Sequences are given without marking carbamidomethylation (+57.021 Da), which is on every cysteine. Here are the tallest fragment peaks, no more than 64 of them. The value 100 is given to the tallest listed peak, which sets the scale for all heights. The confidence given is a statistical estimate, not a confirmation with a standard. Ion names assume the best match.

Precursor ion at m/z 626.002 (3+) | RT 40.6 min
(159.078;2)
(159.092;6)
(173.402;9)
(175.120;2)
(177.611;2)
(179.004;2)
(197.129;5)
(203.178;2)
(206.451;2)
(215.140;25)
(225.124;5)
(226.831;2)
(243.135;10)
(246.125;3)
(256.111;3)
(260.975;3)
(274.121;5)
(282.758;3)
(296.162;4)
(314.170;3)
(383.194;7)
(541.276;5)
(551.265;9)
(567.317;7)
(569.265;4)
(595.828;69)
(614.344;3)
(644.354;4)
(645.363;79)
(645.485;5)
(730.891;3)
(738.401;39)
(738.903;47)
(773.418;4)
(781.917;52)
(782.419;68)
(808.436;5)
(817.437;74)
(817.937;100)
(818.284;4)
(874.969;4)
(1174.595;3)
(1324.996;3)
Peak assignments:
175.12 y1
644.35 y5
567.32 y9(2+)
595.83 y10(2+)
645.36 y11(2+)
738.40 y12(2+)
781.92 y13(2+)
817.44 y14(2+)
243.14 b2
314.17 b3
808.44 y14-18(2+)
225.12 b2-18
296.16 b3-18
383.19 b4-18
215.14 a2
159.08 int(AS)
246.13 int(SW-28)
274.12 int(SW)
159.09 imm(W)
738.90 y12(2+) 13C
782.42 y13(2+) 13C
817.94 y14(2+) 13C
Putative IDs:
* ELASWVGSVFRPIQMR [high, 99%]
Modifications: none | Formula: C85H134N24O22S | Calculated monoisotopic mass: 1874.9825 Da | Bond coverage: 8 of 15 | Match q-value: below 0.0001 | Source protein: SEC-C motif protein (FEAC_18260, A0A0D8FU32) | Protein positions: 617-632 | Observed mass: 1874.984 Da | Order not fixed by the main ion series: E1-L2, S8-R11, P12-M15

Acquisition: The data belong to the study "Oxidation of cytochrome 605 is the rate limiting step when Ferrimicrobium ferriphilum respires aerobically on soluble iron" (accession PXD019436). Sample species: Ferrimicrobium acidiphilum DSM 19497. Conditions of this sample: strain: DSM 19497; material: cells. Proteolytic enzyme: trypsin. MS instrument: Orbitrap Fusion | fragmentation: HCD.